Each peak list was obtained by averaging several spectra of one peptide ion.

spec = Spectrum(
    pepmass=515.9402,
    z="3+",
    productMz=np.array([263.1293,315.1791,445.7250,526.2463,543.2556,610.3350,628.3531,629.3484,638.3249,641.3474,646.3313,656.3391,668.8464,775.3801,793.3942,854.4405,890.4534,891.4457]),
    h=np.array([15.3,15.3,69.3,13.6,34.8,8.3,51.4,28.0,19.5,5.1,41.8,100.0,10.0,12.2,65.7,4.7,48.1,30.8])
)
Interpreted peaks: 263.1293 -> b4-H2O++ | 445.7250 -> y7++ | 543.2556 -> b4 | 628.3531 -> a5 | 629.3484 -> a5 iso1 | 638.3249 -> b5-H2O | 646.3313 -> y5 | 656.3391 -> b5 | 775.3801 -> y6-H2O | 793.3942 -> y6 | 890.4534 -> y7 | 891.4457 -> y7 iso1
Call: W[Oxidation]RPSIPFEEQLK - very likely
Chemical formula: C72H108N18O20
Monoisotopic mass: 1544.7987 Da
Matched intensity: 90%
Bonds covered: 4 of 11

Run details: Organism of origin: Zea mays. Fragmented by CID.